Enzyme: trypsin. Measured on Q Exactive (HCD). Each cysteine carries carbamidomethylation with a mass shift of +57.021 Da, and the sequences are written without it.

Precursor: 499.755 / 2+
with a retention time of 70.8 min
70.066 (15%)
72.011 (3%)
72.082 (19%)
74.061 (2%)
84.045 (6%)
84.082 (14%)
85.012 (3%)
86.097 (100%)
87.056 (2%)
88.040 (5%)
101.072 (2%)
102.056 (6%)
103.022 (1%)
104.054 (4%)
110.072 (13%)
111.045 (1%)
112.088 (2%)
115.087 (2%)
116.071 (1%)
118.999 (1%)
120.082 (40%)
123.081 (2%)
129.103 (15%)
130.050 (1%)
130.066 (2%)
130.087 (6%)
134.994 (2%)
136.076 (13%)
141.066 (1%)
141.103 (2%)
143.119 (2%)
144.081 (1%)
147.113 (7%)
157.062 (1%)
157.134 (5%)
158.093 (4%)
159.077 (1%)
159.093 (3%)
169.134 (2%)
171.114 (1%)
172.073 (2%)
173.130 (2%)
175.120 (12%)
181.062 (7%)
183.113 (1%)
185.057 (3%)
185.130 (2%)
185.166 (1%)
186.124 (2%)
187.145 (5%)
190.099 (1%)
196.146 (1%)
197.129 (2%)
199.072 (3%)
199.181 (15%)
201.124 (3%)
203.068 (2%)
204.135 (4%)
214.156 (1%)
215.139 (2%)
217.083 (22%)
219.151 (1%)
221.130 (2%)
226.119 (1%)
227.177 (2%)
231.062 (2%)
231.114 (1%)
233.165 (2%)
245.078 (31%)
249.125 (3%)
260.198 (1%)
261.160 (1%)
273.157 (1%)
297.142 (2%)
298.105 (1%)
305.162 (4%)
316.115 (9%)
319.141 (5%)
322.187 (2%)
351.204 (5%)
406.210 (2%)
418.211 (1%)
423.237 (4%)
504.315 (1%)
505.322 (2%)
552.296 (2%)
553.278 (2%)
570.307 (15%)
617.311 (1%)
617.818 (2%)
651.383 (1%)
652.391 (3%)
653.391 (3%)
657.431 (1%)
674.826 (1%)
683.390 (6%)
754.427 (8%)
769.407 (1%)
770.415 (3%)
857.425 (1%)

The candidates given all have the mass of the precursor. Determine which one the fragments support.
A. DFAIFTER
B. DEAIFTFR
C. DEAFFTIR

It is B, DEAIFTFR. Matched b and y ion counts: 1 for A, 8 for B and 5 for C.

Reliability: 0.99
Annotated peaks: 74.06 = imm T, 84.05 = imm E-18, 86.10 = imm L/I, 88.04 = a1, 102.06 = imm E, 112.09 = imm R-17, 120.08 = imm F, 157.13 = int AI-28, 158.09 = y1-17, 175.12 = y1, 185.13 = int AI, 217.08 = a2, 221.13 = int FT-28, 231.11 = int FT-18, 233.17 = int IF-28, 245.08 = b2, 249.13 = int FT, 261.16 = int IF, 298.11 = b3-18, 305.16 = y2-17, 316.12 = b3, 322.19 = y2, 406.21 = y3-17, 423.24 = y3, 552.30 = y4-18, 553.28 = y4-17, 570.31 = y4, 683.39 = y5, 754.43 = y6